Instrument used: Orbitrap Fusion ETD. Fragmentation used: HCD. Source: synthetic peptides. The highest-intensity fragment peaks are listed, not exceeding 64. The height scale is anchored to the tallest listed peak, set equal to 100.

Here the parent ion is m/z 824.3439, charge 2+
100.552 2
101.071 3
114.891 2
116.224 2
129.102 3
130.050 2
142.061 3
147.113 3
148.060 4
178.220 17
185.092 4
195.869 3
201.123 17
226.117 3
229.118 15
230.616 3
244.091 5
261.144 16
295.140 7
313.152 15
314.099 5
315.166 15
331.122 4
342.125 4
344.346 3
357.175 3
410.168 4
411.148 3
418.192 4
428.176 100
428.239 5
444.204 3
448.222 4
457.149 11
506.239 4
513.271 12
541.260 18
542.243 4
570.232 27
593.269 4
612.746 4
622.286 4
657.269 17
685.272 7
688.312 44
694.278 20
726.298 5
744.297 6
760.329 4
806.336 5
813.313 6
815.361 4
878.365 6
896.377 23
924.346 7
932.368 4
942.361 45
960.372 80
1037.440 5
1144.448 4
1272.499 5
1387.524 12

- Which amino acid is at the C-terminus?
  Glutamate (E).

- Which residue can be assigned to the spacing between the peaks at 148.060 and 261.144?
  A residue mass of 113.084, that of leucine or isoleucine (L/I), matches the observed gap of 113.084.

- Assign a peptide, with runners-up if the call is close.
  1. GHM(ox)DLSSSEPSQDIE | 0.99

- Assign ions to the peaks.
  PSQD internal at 428.176; b9 at 960.372; b9-H2O at 942.361; y6 at 688.312; b5 at 570.232; b9-CH4SO at 896.377; b13 2+ at 694.278; PSQDI internal at 541.260; b6 at 657.269; LS internal at 201.123; y2 at 261.144; DL internal at 229.118; PSQ internal at 313.152; b13 at 1387.524; b4 at 457.149; PSQ-H2O internal at 295.140; b13-H2O 2+ at 685.272; b8-H2O at 813.313; b7 at 744.297; QD internal at 244.091; b12 at 1272.499; SQD internal at 331.122; y1 at 148.060; b6-CH4SO at 593.269; a9 at 932.368; b11 at 1144.448; b5-CH4SO at 506.239; PS internal at 185.092; a5 at 542.243; b3 at 342.125; QDI internal at 357.175; SQDI internal at 444.204; immonium Q at 101.071; y1-H2O at 130.050

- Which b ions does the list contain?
  b3, b4, b5, b6, b7, b9, b11, b12 and b13.

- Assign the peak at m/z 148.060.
  m/z 148.060 is y1: the last residue (E), charge 1+.

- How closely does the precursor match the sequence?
  +0.2 ppm, based on a calculated m/z of 824.3438.